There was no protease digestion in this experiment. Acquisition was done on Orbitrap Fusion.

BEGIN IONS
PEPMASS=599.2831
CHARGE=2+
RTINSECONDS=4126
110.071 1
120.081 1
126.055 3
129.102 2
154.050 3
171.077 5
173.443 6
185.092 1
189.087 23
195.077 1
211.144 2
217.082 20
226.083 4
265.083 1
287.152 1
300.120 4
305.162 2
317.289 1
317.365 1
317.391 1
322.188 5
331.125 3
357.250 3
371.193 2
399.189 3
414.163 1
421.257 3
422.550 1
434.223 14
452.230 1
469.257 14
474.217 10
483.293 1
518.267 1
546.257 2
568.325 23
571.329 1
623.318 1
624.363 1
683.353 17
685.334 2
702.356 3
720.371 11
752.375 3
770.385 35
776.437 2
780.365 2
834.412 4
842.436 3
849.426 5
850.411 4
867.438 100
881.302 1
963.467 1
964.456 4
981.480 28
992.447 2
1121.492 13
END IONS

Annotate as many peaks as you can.
120.08,imm F
185.09,int(PS)
189.09,a(2)
217.08,b(2)
300.12,int(PSD)
305.16,y(2)-NH3
322.19,y(2)
331.13,b(3)
399.19,int(PSDV)
414.16,int(NPSD)
434.22,y(7)²⁺
452.23,y(3)-NH3
469.26,y(3)
546.26,int(PSDVF)
568.33,y(4)
683.35,y(5)
702.36,int(PSDVFR)
752.38,y(6)-H2O
770.39,y(6)
849.43,y(7)-H2O
850.41,y(7)-NH3
867.44,y(7)
963.47,y(8)-H2O
964.46,y(8)-NH3
981.48,y(8)

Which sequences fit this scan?
SENPSDVFRF 0.99

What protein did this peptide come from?
Ubiquitin carboxyl-terminal hydrolase 13 (USP13, Q92995), residues 466 to 475.